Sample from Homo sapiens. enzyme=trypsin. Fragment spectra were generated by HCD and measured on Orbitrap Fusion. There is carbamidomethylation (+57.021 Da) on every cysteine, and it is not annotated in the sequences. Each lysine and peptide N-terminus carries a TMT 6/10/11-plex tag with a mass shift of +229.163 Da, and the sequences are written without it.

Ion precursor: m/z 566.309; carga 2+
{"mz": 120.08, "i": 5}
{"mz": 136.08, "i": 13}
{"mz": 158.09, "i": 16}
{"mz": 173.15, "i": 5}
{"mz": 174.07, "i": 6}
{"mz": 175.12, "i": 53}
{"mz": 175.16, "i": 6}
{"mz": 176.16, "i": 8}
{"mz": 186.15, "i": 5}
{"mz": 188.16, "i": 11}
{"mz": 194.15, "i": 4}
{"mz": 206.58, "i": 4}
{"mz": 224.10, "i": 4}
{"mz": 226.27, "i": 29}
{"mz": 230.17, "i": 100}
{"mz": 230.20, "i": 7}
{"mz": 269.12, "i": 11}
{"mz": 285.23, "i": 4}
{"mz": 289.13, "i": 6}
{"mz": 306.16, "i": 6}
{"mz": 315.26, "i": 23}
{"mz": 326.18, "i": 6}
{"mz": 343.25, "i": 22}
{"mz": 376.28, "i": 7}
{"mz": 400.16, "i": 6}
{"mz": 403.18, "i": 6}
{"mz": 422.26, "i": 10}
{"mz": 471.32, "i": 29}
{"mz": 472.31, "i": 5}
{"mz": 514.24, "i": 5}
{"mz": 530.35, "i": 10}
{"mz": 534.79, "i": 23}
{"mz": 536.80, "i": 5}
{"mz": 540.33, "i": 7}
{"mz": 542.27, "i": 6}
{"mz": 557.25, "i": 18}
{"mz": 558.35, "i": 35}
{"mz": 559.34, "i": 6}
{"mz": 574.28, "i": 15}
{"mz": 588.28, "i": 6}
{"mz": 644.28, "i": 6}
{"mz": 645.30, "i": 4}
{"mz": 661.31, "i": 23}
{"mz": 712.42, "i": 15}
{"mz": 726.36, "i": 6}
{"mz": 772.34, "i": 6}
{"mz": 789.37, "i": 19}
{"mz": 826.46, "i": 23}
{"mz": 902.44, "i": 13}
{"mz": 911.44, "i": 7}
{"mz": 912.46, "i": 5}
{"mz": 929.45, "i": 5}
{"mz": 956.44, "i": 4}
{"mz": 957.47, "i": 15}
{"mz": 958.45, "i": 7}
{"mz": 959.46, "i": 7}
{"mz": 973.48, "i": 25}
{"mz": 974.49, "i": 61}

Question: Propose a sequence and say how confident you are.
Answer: LQSPGNMR
Conf.: 99%
Lower-ranked matches: none

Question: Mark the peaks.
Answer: y1 at 175.12; y2 at 306.16; y5 at 574.28; y6 at 661.31; y7 at 789.37; b1 at 343.25; b2 at 471.32; b3 at 558.35; b5 at 712.42; b6 at 826.46; y1-NH3 at 158.09; y2-NH3 at 289.13; y3-NH3 at 403.18; y5-NH3 at 557.25; y6-NH3 at 644.28; y7-NH3 at 772.34; b3-H2O at 540.33; a1 at 315.26; a3 at 530.35; PGN internal at 269.12; PGNM internal at 400.16; tag ion at 230.17

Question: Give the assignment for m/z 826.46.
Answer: The m/z 826.46 peak is b6, meaning the first 6 residues (LQSPGN), charge 1+.